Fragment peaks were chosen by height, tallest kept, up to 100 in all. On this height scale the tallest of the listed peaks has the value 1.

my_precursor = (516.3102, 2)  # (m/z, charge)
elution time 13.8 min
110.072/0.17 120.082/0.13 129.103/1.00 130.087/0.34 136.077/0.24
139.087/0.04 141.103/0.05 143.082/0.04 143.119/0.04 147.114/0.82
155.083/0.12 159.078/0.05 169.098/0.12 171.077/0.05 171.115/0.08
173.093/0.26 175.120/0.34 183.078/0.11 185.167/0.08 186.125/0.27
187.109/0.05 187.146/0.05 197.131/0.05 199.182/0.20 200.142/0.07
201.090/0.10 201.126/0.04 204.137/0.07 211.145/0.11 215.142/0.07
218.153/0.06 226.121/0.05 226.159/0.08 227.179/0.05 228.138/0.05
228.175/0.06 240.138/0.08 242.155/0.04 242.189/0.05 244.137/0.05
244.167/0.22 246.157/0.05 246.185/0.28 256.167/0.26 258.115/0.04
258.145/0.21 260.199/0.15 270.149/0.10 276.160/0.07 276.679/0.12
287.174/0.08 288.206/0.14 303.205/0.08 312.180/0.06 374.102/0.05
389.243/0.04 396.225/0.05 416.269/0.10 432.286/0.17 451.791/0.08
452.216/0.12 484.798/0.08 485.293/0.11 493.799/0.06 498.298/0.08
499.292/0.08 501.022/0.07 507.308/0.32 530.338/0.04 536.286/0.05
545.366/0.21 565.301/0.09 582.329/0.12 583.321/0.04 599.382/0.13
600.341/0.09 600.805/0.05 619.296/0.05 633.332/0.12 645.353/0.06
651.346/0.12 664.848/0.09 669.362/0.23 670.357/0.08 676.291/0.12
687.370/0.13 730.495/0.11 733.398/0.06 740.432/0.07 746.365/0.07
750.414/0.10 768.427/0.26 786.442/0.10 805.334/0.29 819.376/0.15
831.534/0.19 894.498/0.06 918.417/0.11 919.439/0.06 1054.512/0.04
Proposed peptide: EATK[Carbamidomethyl]ISVVK
Conf.: 90%
PTMs: carbamidomethylation on K4; Monoisotopic mass: 1030.6023 Da; Mass error: +3.5 ppm; Explained intensity: 42%; Cleavages seen: 8 of 8; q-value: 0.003; Taxon: Homo sapiens; Neutral mass: 1030.606 Da; Residues the ladder does not order: none
Annotation: 129.103 (y1-H2O), 130.087 (y1-NH3), 147.114 (y1), 173.093 (a2), 183.078 (b2-H2O), 201.090 (b2), 228.175 (y2-H2O), 246.185 (y2), 416.269 (y7²⁺), 432.286 (y4), 451.791 (y8²⁺), 507.308 (parent-H2O²⁺), 545.366 (y5), 582.329 (b5-H2O), 583.321 (b5-NH3), 600.341 (b5), 669.362 (b6-H2O), 670.357 (b6-NH3), 687.370 (b6), 730.495 (y6), 768.427 (b7-H2O), 786.442 (b7), 831.534 (y7)

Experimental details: Taxonomy: Homo sapiens. The sample: strain: LNCaP; material: cells; health: prostate cancer; genotype: overexpression of 3xFlag-VSTM2L; treatment: anti-Flag pull-down of VSTM2L; extract: anti-Flag immunoprecipitate, gel bands. The protein sample was treated with trypsin for digestion. Spectra were acquired by HCD fragmentation; the instrument was Q Exactive HF.